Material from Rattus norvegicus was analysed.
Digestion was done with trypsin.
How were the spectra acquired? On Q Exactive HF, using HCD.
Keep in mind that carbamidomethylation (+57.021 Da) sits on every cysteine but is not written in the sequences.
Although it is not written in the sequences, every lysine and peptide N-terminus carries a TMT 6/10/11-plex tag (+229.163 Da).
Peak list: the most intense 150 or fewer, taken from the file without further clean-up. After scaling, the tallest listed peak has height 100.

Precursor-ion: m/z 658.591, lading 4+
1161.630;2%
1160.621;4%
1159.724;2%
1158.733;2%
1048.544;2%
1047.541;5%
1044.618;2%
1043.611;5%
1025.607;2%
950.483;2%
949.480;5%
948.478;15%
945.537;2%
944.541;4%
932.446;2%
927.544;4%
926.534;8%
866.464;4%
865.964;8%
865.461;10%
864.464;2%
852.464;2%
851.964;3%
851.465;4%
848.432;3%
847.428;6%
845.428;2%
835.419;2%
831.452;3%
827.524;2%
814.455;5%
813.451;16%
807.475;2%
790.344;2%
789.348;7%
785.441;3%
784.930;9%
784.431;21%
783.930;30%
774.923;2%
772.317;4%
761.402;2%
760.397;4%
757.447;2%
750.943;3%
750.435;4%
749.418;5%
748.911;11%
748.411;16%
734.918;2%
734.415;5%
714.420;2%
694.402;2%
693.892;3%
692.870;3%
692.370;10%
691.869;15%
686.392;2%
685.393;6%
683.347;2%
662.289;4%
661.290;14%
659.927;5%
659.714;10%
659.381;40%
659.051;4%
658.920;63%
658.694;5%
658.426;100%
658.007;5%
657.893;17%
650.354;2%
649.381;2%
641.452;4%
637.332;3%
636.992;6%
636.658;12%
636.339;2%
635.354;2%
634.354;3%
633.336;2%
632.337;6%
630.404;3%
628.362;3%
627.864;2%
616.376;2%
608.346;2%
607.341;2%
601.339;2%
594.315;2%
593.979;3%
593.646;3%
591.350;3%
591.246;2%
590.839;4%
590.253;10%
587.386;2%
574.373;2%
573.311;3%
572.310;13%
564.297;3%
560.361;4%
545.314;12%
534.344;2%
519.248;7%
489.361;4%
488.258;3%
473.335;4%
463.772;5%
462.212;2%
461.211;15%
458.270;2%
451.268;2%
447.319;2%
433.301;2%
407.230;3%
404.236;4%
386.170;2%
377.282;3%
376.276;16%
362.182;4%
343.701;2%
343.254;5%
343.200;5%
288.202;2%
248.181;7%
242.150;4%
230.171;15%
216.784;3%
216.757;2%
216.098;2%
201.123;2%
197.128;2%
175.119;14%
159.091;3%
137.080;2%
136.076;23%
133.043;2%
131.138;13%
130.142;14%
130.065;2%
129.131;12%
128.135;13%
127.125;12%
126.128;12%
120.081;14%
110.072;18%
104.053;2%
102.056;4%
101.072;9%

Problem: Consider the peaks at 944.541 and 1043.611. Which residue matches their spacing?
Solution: The match is valine (V): gap 99.070, residue mass 99.068.

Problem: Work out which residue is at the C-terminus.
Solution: Arginine, R.

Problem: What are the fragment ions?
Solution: 175.119 y1 +R, 461.211 y5, 590.253 y6 +E, 661.290 y7 +A, 789.348 y8 +Q, 564.297 b3 +GYN, 831.452 b6 +PGL, 944.541 b7 +L, 1043.611 b8 +V, 590.839 b9^2 +H, 634.354 b10^2 +S, 691.869 b11^2 +D, 748.411 b12^2 +L, 783.930 b13^2 +A, 865.461 b14^2 +Y, 772.317 y8-NH3, 386.170 y8-H2O^2, 948.478 y18-H2O^2, 813.451 b6-H2O, 926.534 b7-H2O, 1025.607 b8-H2O, 774.923 b13-H2O^2, 242.150 int(LQ), 101.072 imm(Q), 102.056 imm(E), 110.072 imm(H), 136.076 imm(Y), 230.171 intact tag, 126.128 reporter ion, 127.125 reporter ion, 128.135 reporter ion, 129.131 reporter ion, 130.142 reporter ion, 131.138 reporter ion, 137.080 imm(Y) isotope, 462.212 y5 isotope, 662.289 y7 isotope, 692.370 b11^2 isotope, 692.870 b11^2 2nd isotope, 748.911 b12^2 isotope, 749.418 b12^2 2nd isotope, 784.431 b13^2 isotope, 784.930 b13^2 2nd isotope, 790.344 y8 isotope, 814.455 b6-H2O isotope, 865.964 b14^2 isotope, 866.464 b14^2 2nd isotope, 927.544 b7-H2O isotope, 945.537 b7 isotope, 1044.618 b8 isotope

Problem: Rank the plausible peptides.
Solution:
1) GYNPGLLVHSDLAYLQAEGGGDR | 99%